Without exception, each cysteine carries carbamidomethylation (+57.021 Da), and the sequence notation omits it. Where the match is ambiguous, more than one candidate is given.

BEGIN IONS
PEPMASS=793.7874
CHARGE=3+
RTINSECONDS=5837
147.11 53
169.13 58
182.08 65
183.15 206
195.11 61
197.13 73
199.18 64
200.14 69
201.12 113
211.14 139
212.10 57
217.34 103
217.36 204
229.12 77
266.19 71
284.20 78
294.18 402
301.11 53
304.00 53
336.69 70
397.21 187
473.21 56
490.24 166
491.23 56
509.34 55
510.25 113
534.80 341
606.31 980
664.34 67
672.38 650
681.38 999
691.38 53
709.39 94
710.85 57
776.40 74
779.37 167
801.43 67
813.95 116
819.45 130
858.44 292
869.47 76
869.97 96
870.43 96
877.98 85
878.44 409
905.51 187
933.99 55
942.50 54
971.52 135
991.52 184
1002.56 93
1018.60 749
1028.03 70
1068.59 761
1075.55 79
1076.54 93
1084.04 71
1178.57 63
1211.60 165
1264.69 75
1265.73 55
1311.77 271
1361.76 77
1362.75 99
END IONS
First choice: AKPSPIDPVIPPVPLGEPPVGFR
Est. probability: 90%
Modified residues: none
Theoretical neutral mass: 2378.3362 Da
Explained intensity: 59%
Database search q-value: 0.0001
Protein match: Pyruvate carboxylase (pcxa, A0A0R4IFJ4)
Position in protein: 522-544
Species: Danio rerio
Observed mass: 2378.340 Da
Order not fixed by the main ion series: A1-K2, P3-D7, P8-V9, P12-V13, P18-R23
Labelled peaks: PV-CO internal at 169.13; PI-CO internal at 183.15; PP internal at 195.11; PV internal at 197.13; b2 at 200.14; ID-CO internal at 201.12; PI internal at 211.14; ID internal at 229.12; PPV internal at 294.18; y6++ at 336.69; PLGE internal at 397.21; PSPID internal at 510.25; y10++ at 534.80; y6 at 672.38; y13++ at 681.38; b7-H2O at 691.38; b7 at 709.39; y7 at 801.43; y8 at 858.44; b9 at 905.51; y9 at 971.52; b10 at 1018.60; y10 at 1068.59; y12 at 1264.69; b13 at 1311.77; y13 at 1361.76; y13 iso1 at 1362.75

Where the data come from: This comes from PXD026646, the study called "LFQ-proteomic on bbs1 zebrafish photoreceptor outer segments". The sample was taken from Danio rerio. Sample conditions: material: photoreceptor outer segments (retina); genotype: bbs1 knockout; time: adult, 5 months; extract: sucrose gradient enriched outer segments. Proteolysis was carried out with trypsin. Mass spectrometer: Q Exactive HF. Fragmentation method: HCD.